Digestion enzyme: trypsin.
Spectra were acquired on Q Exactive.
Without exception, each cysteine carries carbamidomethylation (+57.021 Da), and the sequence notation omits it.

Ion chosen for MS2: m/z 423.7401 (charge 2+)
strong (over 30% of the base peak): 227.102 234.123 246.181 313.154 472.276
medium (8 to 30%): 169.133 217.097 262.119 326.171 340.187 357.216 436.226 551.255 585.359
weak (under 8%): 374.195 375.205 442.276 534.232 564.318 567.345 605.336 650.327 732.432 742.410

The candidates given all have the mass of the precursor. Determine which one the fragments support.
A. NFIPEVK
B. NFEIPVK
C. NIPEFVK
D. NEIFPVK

A, peptide NFIPEVK.

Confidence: very strong
What each peak is:
  472.276 y(4)
  234.123 a(2)
  246.181 y(2)
  227.102 internal PE
  326.171 internal PEV
  585.359 y(5)
  262.119 b(2)
  340.187 internal IPE
  357.216 y(3)-H2O
  375.205 b(3)
  567.345 y(5)-H2O
  732.432 y(6)